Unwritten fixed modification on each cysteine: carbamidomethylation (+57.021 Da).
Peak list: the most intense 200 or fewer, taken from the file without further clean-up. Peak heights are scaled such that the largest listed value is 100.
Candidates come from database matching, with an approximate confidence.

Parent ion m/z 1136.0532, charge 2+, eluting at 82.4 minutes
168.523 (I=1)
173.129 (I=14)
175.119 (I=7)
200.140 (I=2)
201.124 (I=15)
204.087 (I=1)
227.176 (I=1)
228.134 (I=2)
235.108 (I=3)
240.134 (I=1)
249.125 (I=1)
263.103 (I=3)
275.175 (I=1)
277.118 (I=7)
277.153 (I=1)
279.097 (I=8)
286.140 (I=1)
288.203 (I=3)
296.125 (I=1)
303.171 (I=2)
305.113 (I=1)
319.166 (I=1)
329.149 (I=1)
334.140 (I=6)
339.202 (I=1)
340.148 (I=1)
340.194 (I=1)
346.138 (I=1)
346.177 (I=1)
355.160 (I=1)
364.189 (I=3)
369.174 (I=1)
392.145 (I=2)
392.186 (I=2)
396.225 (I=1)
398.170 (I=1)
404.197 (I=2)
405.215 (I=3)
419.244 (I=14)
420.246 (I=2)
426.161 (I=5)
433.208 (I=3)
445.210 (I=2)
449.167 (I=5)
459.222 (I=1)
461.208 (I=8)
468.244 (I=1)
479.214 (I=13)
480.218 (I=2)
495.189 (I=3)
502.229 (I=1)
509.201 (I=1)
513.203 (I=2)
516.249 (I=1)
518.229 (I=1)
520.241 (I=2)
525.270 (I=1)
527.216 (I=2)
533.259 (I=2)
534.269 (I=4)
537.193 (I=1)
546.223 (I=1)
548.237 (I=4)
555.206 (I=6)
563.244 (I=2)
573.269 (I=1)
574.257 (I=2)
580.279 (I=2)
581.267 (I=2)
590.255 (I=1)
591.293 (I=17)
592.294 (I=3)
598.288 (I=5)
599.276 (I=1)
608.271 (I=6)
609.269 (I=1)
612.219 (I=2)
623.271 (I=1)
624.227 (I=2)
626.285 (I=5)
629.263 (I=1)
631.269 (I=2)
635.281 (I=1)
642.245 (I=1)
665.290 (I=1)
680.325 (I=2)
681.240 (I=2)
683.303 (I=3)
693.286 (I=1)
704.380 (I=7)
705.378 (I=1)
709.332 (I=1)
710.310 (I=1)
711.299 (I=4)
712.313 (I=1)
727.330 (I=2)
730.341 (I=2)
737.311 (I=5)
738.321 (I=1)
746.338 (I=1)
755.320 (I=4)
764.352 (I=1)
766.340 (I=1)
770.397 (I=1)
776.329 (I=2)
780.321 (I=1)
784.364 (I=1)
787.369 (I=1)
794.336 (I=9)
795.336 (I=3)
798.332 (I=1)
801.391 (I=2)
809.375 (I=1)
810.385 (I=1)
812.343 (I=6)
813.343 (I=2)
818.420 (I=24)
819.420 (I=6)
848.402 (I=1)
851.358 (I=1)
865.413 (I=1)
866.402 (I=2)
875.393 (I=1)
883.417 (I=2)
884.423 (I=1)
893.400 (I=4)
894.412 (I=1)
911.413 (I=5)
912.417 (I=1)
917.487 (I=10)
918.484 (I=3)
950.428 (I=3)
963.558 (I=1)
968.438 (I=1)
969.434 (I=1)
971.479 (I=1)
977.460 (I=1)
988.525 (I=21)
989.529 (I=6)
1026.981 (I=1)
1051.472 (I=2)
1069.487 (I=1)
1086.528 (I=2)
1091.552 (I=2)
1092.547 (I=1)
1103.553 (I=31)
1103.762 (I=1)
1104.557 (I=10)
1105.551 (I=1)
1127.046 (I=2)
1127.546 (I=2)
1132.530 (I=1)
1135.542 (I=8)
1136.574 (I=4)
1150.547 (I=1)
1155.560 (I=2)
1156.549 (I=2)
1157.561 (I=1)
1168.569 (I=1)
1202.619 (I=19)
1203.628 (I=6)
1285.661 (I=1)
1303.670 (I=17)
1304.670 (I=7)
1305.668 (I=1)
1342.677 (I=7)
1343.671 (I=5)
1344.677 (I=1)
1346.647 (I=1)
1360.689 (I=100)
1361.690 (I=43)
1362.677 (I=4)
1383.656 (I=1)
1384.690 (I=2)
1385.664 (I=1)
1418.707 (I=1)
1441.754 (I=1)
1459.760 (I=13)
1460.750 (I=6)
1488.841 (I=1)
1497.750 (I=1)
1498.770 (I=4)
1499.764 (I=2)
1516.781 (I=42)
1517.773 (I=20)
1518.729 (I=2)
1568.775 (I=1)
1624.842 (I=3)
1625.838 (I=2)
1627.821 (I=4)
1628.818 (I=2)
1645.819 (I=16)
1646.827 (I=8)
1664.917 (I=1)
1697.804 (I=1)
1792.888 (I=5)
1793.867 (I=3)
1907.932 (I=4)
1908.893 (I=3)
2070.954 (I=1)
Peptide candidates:
- SIYDFEGVGTVDAVNLGDMLR: 0.99
Monoisotopic mass: 2270.0889 Da
Precursor mass error: +1.3 ppm
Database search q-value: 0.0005
Cleavage: one end was not made by the enzyme
Order not shown by the fragments: S1-I2
Fragment matches: y13 at 1360.689 | y13 13C at 1361.690 | y15 at 1516.781 | y10 at 1103.553 | y7 at 818.420 | y9 at 988.525 | y15 13C at 1517.773 | y11 at 1202.619 | y12 at 1303.670 | y5 at 591.293 | y16 at 1645.819 | b2 at 201.124 | y3 at 419.244 | a2 at 173.129 | y14 at 1459.760 | b4 at 479.214 | y8 at 917.487 | y10 13C at 1104.557 | b7-H2O at 794.336 | y16 13C at 1646.827 | int(YD) at 279.097 | b4-H2O at 461.208 | y13-H2O at 1342.677 | y1 at 175.119 | y12 13C at 1304.670 | int(FE) at 277.118 | y6 at 704.380 | b7 at 812.343 | b5-H2O at 608.271 | y9 13C at 989.529 | int(FEG) at 334.140 | y11 13C at 1203.628 | int(YDFE) at 555.206 | y7 13C at 819.420 | y17 at 1792.888 | b6-H2O at 737.311 | b5 at 626.285 | b8 at 911.413 | int(DFEG) at 449.167 | a5 at 598.288 | y13-H2O 13C at 1343.671 | y15-H2O at 1498.770 | y18 at 1907.932 | y16-H2O at 1627.821 | y4 at 534.269 | b8-H2O at 893.400 | b6 at 755.320 | b3 at 364.189 | int(DF) at 263.103 | y2 at 288.203 | int(DF-CO) at 235.108 | int(FEGV) at 433.208 | b9-H2O at 950.428 | y5 13C at 592.294 | b7-H2O 13C at 795.336 | y8 13C at 918.484 | y15-H2O 13C at 1499.764 | int(DFE) at 392.145 | y16-H2O 13C at 1628.818 | int(NL-CO) at 200.140 | y7-NH3 at 801.391 | prec-H2O++ 13C at 1127.546 | a8 at 883.417 | b10-H2O at 1051.472 | b7 13C at 813.343 | int(NL) at 228.134 | a6 at 727.330 | prec-H2O++ at 1127.046 | y10-NH3 at 1086.528 | y3 13C at 420.246 | b4 13C at 480.218 | y10 13C2 at 1105.551 | b8 13C at 912.417 | y6 13C at 705.378 | b9 at 968.438 | b11-H2O at 1150.547 | b3-H2O at 346.177 | b5-H2O 13C at 609.269 | y12-H2O at 1285.661 | int(EGV) at 286.140 | y19-H2O++ at 1026.981 | y14-H2O at 1441.754 | a8 13C at 884.423 | y12 13C2 at 1305.668 | int(IY) at 277.153 | int(FE-CO) at 249.125 | b9 13C at 969.434 | y13-H2O 13C2 at 1344.677 | b10 at 1069.487

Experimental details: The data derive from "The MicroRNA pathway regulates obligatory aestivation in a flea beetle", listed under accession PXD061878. The sample is from Psylliodes chrysocephalus. Proteolysis: trypsin. MS2 spectra: HCD, acquired on Q Exactive.